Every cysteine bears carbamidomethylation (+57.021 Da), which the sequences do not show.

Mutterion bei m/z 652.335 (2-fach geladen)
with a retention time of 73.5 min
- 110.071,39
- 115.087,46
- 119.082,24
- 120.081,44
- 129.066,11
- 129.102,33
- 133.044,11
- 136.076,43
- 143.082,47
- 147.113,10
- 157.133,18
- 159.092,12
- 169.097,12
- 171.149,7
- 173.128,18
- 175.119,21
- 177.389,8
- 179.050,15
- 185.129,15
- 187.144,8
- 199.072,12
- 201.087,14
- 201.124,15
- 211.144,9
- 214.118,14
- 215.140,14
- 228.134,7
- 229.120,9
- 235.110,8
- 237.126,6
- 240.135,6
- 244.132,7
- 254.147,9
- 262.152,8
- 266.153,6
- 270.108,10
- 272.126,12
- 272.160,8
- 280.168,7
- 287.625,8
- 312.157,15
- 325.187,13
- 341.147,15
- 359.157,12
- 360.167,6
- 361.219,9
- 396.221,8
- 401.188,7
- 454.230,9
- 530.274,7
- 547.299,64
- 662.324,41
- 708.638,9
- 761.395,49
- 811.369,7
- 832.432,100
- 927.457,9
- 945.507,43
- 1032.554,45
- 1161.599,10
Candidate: AAESLAVDWVSR, near certain, 99%
Modified residues: none | Elemental formula: C57H90N16O19 | Share of listed intensity explained: 58% | Bonds covered: 10 of 11 | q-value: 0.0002 | Protein: Low-density lipoprotein receptor-related protein 2 (LRP2, P98164) | Measured neutral mass: 1302.655 Da | Cleavage: one end was not made by the enzyme
Fragment ions: 115.087 -> a2; 143.082 -> b2; 157.133 -> internal LA-CO; 159.092 -> immonium W; 173.128 -> internal SL-CO; 175.119 -> y1; 185.129 -> internal LA; 201.087 -> internal AE; 201.124 -> internal SL; 244.132 -> a3; 262.152 -> y2; 272.126 -> b3; 272.160 -> internal SLA; 341.147 -> b4-H2O; 359.157 -> b4; 361.219 -> y3; 454.230 -> b5-H2O; 530.274 -> y4-NH3; 547.299 -> y4; 662.324 -> y5; 761.395 -> y6; 832.432 -> y7; 945.507 -> y8; 1032.554 -> y9; 1161.599 -> y10

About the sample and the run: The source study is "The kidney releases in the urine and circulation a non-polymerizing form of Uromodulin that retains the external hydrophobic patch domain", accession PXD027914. In terms of species, the sample is from Homo sapiens. Recorded for this sample: material: urine; method: Orbitrap Exploris 480, FAIMS 3 compensation voltages, 180 min gradient. Enzyme used for proteolysis: trypsin. Fragmented by HCD.